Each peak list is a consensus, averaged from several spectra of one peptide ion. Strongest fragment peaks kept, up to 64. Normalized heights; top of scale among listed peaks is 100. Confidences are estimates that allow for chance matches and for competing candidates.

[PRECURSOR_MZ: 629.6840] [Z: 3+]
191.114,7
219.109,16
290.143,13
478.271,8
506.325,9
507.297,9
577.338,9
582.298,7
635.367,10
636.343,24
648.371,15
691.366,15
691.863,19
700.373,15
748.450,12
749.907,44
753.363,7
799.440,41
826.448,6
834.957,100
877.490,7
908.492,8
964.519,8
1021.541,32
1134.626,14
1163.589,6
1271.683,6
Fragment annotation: 506.325 y(4) | 635.367 y(5) +E | 748.450 y(6) +I | 877.490 y(7) +E | 964.519 y(8) +S | 1021.541 y(9) +G | 1134.626 y(10) +L | 1271.683 y(11) +H | 636.343 y(11)²⁺ | 700.373 y(12)²⁺ +Q | 749.907 y(13)²⁺ +V | 799.440 y(14)²⁺ +V | 834.957 y(15)²⁺ +A | 908.492 y(16)²⁺ +F | 219.109 b(2) +AF | 290.143 b(3) +A | 691.863 y(12)-NH3²⁺ | 826.448 y(15)-NH3²⁺ | 191.114 a(2) | 478.271 int. VQHL
Sequence: AFAVVQHLGSEIEFIVK
Assignment confidence: very high
Theoretical neutral mass: 1886.0302 Da; Bond coverage: 13 of 16

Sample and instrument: organism=Zea mays. Precursors were fragmented using CID.